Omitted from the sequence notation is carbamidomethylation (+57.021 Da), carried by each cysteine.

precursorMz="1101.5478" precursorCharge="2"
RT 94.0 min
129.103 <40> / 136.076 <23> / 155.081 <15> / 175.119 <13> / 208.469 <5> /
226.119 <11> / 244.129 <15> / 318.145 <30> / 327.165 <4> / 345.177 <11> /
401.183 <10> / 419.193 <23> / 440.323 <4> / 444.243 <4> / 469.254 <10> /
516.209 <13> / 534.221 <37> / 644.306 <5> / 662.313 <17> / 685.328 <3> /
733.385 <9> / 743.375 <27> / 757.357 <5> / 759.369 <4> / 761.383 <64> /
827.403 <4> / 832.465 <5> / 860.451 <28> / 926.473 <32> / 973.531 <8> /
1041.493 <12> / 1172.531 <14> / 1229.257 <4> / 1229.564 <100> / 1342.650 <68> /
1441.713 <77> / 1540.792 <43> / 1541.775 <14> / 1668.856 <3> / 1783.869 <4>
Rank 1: (+26)-AGYTDKVVIGMDVAASEFFR - 90%
Modified residues: an acetaldehyde adduct on the N-terminus
Calculated mass: 2201.0827 Da
Error: -0.7 ppm
Bond coverage: 15 of 19
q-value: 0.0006
Source protein: Alpha-enolase (ENO1, P06733)
Protein's organism: Homo sapiens
Precursor neutral mass: 2201.081 Da
Order taken from the database: A1-G2, S16-E17
Ions assigned: 136.076 imm. Y | 155.081 b2 | 175.119 y1 | 244.129 internal DK | 318.145 b3 | 327.165 internal TDK-H2O | 345.177 internal TDK | 401.183 b4-H2O | 419.193 b4 | 440.323 internal KVVI | 444.243 internal TDKV | 469.254 y3 | 516.209 b5-H2O | 534.221 b5 | 644.306 b6-H2O | 662.313 b6 | 685.328 y5 | 733.385 a7 | 743.375 b7-H2O | 761.383 b7 | 827.403 y7 | 860.451 b8 | 926.473 y8 | 973.531 b9 | 1041.493 y9 | 1172.531 y10 | 1229.564 y11 | 1342.650 y12 | 1441.713 y13 | 1540.792 y14 | 1668.856 y15

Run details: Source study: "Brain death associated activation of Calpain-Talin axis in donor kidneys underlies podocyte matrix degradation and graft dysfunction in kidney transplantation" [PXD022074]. Source organism: Homo sapiens. Conditions of this sample: run type: fraction series; material: kidney cortex biopsy, pooled; fraction: gel slice 14. Digest: trypsin. MS used: Q Exactive HF.